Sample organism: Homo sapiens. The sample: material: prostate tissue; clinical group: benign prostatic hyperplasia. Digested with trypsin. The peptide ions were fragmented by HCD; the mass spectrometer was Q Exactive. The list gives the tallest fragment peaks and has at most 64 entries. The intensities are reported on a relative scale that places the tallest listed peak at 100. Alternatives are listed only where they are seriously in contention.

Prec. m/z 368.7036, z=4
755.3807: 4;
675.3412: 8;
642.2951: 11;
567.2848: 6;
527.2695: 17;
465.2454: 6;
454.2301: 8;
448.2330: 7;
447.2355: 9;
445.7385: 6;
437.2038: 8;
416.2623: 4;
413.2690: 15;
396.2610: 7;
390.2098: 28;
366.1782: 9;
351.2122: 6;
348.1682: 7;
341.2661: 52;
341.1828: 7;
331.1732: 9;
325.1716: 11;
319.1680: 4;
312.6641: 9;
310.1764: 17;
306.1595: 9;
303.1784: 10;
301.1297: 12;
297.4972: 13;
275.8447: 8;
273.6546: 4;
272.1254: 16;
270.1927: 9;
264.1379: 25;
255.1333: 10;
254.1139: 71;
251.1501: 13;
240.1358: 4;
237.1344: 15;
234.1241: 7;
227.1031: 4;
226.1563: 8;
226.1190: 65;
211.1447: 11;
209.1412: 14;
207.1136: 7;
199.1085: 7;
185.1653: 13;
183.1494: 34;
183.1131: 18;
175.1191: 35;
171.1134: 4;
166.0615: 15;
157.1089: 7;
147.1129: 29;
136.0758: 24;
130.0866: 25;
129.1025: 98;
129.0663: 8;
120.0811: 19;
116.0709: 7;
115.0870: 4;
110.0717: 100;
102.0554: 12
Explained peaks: 102.0554 (immonium E) | 110.0717 (immonium H) | 129.1025 (y1-H2O) | 130.0866 (y1-NH3) | 136.0758 (immonium Y) | 147.1129 (y1) | 226.1563 (b2) | 273.6546 (y4^2) | 297.4972 (y7^3) | 310.1764 (y2) | 348.1682 (internal EVH-H2O) | 366.1782 (internal EVH) | 396.2610 (b4) | 445.7385 (y7^2) | 447.2355 (y3) | 454.2301 (internal PIGAD) | 567.2848 (y10^2) | 675.3412 (y5)
Best match: KPIGADSKEVHYK, probability 99%
PTMs: none | Formula: C66H106N18O20 | Monoisotopic mass: 1470.7831 Da | Protein: Four and a half LIM domains protein 1 (FHL1, Q13642) | Location: 45-57 | Neutral mass: 1470.785 Da